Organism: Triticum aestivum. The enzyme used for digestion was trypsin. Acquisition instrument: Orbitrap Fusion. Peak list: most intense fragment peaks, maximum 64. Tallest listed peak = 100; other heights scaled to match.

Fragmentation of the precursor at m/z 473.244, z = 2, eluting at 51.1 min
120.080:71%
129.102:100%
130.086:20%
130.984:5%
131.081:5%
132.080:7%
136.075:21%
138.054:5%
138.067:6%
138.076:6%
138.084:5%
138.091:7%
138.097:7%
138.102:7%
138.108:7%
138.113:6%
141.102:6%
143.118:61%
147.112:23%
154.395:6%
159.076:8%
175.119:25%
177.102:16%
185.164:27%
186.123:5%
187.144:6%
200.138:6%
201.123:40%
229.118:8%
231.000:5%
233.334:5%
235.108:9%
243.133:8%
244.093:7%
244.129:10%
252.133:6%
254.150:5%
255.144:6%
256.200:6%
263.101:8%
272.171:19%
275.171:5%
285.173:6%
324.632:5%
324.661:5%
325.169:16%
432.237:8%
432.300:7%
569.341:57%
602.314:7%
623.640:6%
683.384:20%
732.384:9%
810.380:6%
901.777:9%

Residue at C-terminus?
The residue is arginine (R).

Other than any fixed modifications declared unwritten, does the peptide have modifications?
No modifications to list.

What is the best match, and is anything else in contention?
{"FDNPTVPR": "fairly confident, 95%"}

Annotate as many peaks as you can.
y1 = 175.12 | y2 = 272.17 | y5 = 569.34 | y5++ = 285.17 | y6 = 683.38 | b2 = 263.10 | y2-NH3 = 255.14 | a2 = 235.11 | imm(F) = 120.08

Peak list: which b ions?
b2.

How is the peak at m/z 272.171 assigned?
The signal at m/z 272.171 corresponds to y2, namely the last 2 residues (PR), charge 1+.